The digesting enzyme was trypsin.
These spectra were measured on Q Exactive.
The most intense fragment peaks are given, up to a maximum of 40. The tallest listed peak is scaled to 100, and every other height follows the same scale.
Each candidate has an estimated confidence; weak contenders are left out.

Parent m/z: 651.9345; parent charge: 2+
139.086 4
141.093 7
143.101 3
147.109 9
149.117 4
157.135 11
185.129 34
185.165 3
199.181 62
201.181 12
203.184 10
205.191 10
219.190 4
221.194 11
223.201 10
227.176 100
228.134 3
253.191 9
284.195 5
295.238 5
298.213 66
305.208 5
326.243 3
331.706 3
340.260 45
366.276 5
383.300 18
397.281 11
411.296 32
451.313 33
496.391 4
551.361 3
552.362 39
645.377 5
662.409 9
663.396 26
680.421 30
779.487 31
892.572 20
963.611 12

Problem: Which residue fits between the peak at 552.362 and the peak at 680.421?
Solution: The gap is 128.059, which matches glutamine (Q), residue mass 128.059.

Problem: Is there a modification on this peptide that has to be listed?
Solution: Reportable modification: yes; an iTRAQ 8-plex tag on K9.

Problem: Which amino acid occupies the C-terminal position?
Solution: Residue: lysine (K).

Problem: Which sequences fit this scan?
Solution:
* LLLALVQTK[iTRAQ8plex]: near certain

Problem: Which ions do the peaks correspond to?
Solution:
- 157.135: internal LA-CO
- 185.129: internal LA
- 199.181: a2
- 227.176: b2
- 228.134: internal VQ
- 284.195: internal ALV
- 298.213: internal LLA
- 340.260: b3
- 383.300: a4
- 397.281: internal LALV
- 411.296: b4
- 451.313: y1
- 552.362: y2
- 662.409: y3-H2O
- 663.396: y3-NH3
- 680.421: y3
- 779.487: y4
- 892.572: y5
- 963.611: y6